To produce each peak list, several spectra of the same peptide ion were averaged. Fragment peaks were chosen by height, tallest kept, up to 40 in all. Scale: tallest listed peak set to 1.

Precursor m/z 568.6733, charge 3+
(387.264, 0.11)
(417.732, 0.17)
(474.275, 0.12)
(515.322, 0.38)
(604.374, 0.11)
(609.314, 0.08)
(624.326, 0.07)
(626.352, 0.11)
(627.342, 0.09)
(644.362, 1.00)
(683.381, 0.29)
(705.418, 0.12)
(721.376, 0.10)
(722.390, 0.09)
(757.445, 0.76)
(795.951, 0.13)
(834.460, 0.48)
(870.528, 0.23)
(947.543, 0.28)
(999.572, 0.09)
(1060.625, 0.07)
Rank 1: LPKPPATELLEQVLR
Posterior probability: 0.99
Mods: none; Elemental formula: C78H134N20O22; Cleavages seen: 9 of 14; Protein match: Acetolactate synthase 1, chloroplastic (ALS1, Q41768); Residues: 248-262; Residues the ladder does not order: P2-K3, P4-A6, V13-R15
Peak identities:
* 644.362 = y5
* 757.445 = y6
* 834.460 = b8
* 515.322 = y4
* 683.381 = y12(2+)
* 947.543 = b9
* 870.528 = y7
* 417.732 = b8(2+)
* 795.951 = y14(2+)
* 474.275 = b9(2+)
* 705.418 = b7
* 387.264 = y3
* 604.374 = b6
* 626.352 = y5-H2O
* 999.572 = y8
* 627.342 = y5-NH3
* 609.314 = internal PPATEL
* 1060.625 = b10

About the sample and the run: The sample is from Zea mays. The method of fragmentation was CID.